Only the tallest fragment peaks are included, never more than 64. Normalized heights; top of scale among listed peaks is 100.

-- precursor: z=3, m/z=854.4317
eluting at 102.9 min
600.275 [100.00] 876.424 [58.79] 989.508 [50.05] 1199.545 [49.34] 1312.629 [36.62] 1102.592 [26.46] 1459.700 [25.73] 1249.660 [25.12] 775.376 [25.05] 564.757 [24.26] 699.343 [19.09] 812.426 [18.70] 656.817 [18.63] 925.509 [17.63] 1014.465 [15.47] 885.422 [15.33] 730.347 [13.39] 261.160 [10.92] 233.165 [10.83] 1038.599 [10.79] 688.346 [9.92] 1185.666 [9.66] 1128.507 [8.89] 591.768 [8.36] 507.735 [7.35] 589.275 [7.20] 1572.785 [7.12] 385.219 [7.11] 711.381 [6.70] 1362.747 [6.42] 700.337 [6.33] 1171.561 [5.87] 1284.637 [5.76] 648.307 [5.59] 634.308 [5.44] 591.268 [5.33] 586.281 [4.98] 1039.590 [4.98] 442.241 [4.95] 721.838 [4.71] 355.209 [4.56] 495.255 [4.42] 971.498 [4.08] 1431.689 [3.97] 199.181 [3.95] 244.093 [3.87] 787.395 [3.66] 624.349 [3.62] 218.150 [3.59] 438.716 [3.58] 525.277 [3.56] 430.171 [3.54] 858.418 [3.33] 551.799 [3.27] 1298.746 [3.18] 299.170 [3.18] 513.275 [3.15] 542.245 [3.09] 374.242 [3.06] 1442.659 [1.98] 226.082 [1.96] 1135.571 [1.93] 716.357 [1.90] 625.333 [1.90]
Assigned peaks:
218.150 → y_2 +AK
355.209 → y_3 +H
442.241 → y_4 +S
589.275 → y_5 +M[Oxidation]
688.346 → y_6 +V
775.376 → y_7 +S
876.424 → y_8 +T
438.716 → y_8 2+
989.508 → y_9 +L
495.255 → y_9 2+
1102.592 → y_10 +I
551.799 → y_10 2+
1249.660 → y_11 +F
625.333 → y_11 2+
1362.747 → y_12 +L
385.219 → b_3 +RID
513.275 → b_4 +Q
699.343 → b_6 +GE
885.422 → b_7 +W
1014.465 → b_8 +E
507.735 → b_8 2+
1128.507 → b_9 +N
564.757 → b_9 2+
1199.545 → b_10 +A
600.275 → b_10 2+
1312.629 → b_11 +L
656.817 → b_11 2+
1459.700 → b_12 +F
730.347 → b_12 2+
1572.785 → b_13 +I
525.277 → y_5-CH4SO
624.349 → y_6-CH4SO
711.381 → y_7-CH4SO
812.426 → y_8-CH4SO
858.418 → y_8-H2O
925.509 → y_9-CH4SO
971.498 → y_9-H2O
1038.599 → y_10-CH4SO
1185.666 → y_11-CH4SO
1298.746 → y_12-CH4SO
591.268 → b_10-H2O 2+
591.768 → b_10-NH3 2+
648.307 → b_11-NH3 2+
1442.659 → b_12-NH3
721.838 → b_12-NH3 2+
1284.637 → a_11
233.165 → int LF-CO
244.093 → int DQ
261.160 → int LF
299.170 → int NAL
374.242 → int LFI
430.171 → int WEN
Suggested sequence: RIDQGEWENALFILTSVM[Oxidation]SHAK
Probability correct: 0.99
Calculated mass: 2560.2744 Da | Share of listed intensity explained: 94% | Precursor neutral mass: 2560.273 Da | Stretches of unproven order: R1-D3, G5-E6, A21-K22

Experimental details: Sample source (organism): Paracoccus denitrificans SD1. Recorded for this sample: material: cells. The sample was digested using trypsin. MS/MS on Orbitrap Exploris 480, fragmentation by HCD.